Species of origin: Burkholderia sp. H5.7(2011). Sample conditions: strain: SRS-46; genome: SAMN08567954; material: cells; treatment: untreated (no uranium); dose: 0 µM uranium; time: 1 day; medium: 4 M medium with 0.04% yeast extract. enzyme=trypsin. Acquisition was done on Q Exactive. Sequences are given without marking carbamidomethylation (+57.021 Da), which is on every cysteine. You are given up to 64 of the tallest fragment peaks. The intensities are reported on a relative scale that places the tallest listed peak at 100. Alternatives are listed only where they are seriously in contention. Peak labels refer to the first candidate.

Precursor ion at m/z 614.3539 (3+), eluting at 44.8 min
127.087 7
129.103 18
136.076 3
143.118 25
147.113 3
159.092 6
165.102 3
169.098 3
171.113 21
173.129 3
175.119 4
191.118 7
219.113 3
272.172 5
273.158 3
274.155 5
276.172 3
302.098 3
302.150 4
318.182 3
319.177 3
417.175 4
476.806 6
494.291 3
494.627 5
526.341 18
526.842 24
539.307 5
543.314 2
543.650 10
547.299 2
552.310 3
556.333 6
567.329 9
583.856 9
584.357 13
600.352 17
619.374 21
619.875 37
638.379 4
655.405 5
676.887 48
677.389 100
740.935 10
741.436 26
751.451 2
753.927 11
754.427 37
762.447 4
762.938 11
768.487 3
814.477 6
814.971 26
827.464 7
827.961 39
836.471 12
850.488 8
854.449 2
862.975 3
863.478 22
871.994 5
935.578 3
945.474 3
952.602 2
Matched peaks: y1 at 175.12, y2 at 272.17, y5 at 556.33, y6 at 655.41, y7 at 768.49, y9 at 952.60, y9(2+) at 476.81, y10(2+) at 526.34, y11(2+) at 583.86, y12(2+) at 619.37, y13(2+) at 676.89, y14(2+) at 762.45, b2 at 171.11, b3 at 318.18, y5-NH3 at 539.31, y6-NH3 at 638.38, y7-NH3 at 751.45, y9-NH3 at 935.58, y14-NH3(2+) at 753.93, y15-NH3(2+) at 827.46, y16-NH3(2+) at 862.98, a2 at 143.12, int(DAD) at 302.10, y10(2+) 13C at 526.84
Candidates:
#1 VAFK[Carbamyl]DADVALLVGARPR | 0.90
Modified residues: carbamylation on K4 | Theoretical neutral mass: 1840.0319 Da | Precursor mass error: +4.3 ppm | Share of listed intensity explained: 33% | Bonds covered: 12 of 16 | Neutral mass: 1840.040 Da | Order not shown by the fragments: V1-A2, A9-L10, G13-R15